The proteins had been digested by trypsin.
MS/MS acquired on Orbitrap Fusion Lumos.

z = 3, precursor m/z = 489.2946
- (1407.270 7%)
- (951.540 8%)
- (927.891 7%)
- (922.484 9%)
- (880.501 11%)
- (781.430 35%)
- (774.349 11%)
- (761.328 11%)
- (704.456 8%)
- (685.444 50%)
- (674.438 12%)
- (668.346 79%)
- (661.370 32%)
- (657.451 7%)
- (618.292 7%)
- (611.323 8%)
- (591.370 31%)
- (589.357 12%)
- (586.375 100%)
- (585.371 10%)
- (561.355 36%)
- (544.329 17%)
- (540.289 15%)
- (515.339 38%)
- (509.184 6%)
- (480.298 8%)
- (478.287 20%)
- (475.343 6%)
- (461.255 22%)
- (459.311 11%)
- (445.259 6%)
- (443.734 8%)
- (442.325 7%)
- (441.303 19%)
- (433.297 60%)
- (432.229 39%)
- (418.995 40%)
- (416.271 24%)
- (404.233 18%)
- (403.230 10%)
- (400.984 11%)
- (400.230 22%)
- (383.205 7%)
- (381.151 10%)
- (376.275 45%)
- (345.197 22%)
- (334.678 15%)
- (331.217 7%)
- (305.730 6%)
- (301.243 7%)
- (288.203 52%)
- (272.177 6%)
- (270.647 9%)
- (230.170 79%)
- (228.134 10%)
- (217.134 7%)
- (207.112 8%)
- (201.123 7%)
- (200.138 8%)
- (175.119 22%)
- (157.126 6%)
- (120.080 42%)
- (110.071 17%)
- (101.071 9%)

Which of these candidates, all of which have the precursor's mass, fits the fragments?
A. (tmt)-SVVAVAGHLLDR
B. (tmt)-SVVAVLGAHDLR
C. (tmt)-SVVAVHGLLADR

(B)
b and y ions matched to peaks: 9 for A, 15 for B and 8 for C.

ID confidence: 99%
Explained peaks:
| m/z | ion |
|---|---|
| 110.071 | imm H |
| 175.119 | y1 |
| 230.170 | tag ion |
| 270.647 | y4^2 |
| 288.203 | y2 |
| 334.678 | y6^2 |
| 381.151 | internal GAHD |
| 403.230 | y3 |
| 416.271 | b2 |
| 515.339 | b3 |
| 540.289 | y4 |
| 586.375 | b4 |
| 611.323 | y5 |
| 657.451 | a5 |
| 668.346 | y6 |
| 685.444 | b5 |
| 781.430 | y7 |
| 880.501 | y8 |
| 951.540 | y9 |